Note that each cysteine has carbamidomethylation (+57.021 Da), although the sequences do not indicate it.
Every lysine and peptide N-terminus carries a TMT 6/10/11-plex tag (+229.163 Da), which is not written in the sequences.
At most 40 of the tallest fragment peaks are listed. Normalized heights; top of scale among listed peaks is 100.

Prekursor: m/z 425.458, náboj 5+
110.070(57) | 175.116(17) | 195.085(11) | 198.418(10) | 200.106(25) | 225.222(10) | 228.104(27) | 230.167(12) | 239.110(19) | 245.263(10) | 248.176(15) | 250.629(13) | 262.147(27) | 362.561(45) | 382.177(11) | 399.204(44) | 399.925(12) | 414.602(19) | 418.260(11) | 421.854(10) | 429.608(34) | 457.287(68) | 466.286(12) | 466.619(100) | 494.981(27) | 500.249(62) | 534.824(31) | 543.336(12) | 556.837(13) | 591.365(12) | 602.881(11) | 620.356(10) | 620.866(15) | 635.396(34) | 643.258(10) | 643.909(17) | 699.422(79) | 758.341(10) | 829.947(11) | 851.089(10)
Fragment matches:
175.116	y1 +R
262.147	y2 +S
399.204	y3 +H
200.106	y3++
500.249	y4 +T
250.629	y4++
543.336	b5++
362.561	b5+++
635.396	b7++ +IA
699.422	b8++ +Q
466.619	b8+++
382.177	y3-NH3
534.824	b5-NH3++
591.365	b6-NH3++
421.854	precursor-H2O^5
239.110	internal-TH
110.070	immonium H
230.167	intact tag
Top hit: KINRDIAQLLTHSR
P(correct): 0.99
Elemental formula: C87[13C]8H165N27[15N]2O25; Share of listed intensity explained: 62%; Bonds covered: 7 of 13; Taxon: Mus musculus; Precursor neutral mass: 2122.254 Da; Order not shown by the fragments: K1-D5, I6-A7

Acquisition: The sample under study is from Mus musculus. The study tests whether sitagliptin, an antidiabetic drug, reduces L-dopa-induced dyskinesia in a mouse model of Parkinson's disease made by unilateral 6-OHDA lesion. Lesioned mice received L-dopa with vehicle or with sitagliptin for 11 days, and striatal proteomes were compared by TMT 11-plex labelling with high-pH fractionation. Sample conditions: run type: fraction series; material: striatum; mixed conditions: vehicle + L-dopa and sitagliptin + L-dopa; fraction: fraction 07. Proteins were subjected to digestion with trypsin. Recorded with HCD fragmentation (instrument: Orbitrap Exploris 240).